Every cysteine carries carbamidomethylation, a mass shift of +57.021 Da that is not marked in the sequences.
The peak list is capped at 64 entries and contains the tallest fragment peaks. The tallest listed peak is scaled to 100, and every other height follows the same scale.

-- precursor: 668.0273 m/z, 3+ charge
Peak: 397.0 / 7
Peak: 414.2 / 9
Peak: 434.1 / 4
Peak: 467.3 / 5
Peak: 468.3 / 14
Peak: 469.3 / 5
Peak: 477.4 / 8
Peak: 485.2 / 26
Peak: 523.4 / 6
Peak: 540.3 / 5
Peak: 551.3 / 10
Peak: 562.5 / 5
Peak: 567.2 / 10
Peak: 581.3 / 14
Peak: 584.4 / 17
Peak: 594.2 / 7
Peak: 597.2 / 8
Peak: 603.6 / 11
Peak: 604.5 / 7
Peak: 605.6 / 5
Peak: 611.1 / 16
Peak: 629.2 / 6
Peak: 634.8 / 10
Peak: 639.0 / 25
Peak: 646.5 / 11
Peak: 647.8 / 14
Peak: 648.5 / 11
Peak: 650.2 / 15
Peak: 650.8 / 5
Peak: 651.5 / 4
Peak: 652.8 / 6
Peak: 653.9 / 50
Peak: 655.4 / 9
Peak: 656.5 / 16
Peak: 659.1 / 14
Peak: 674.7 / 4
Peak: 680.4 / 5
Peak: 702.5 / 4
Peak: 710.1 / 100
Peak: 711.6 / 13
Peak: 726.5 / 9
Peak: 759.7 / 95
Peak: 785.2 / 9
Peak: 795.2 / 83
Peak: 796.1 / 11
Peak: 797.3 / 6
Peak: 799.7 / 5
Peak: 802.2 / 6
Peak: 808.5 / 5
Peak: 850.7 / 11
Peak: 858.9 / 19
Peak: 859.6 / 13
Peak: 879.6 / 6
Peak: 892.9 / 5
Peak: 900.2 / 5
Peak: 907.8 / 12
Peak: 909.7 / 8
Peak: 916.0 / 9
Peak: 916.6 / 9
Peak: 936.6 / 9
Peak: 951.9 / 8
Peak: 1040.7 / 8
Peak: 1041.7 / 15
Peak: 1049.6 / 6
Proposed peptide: [Carbamyl]-GANQAVAAARLGAQVFMVGK
P(correct): 0.80
Precursor neutral mass: 2001.060 Da
Matched peaks: y14++ = 710.1; y15++ = 759.7; y16++ = 795.2; b5 = 485.2; y12++ = 639.0; y17++ = 858.9; b6 = 584.4; y5 = 581.3; b15++ = 711.6; y11++ = 603.6; b17++ = 850.7; b6-NH3 = 567.2; b4 = 414.2; y9 = 936.6; b7 = 655.4; b8 = 726.5; b16++ = 785.2; y18++ = 916.0; b10++ = 477.4; y19++ = 951.9; y10 = 1049.6; y8 = 879.6; y7 = 808.5; b18++ = 900.2; b5-H2O = 467.3; b12++ = 562.5; y6 = 680.4; y13++ = 674.7

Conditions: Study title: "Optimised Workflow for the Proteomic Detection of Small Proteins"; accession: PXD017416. Organism of origin: Bacillus subtilis subsp. subtilis str. 168. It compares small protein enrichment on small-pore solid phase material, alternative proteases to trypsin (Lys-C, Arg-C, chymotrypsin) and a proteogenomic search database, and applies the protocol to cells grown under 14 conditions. Recorded for this sample: strain: 168 trp+; material: cells; extract: Lys-C digest; method: LTQ Orbitrap Elite, CID. The enzyme used for digestion was trypsin. Note that fragmentation was by CID. The fragment scans are low resolution (about ±0.5 m/z).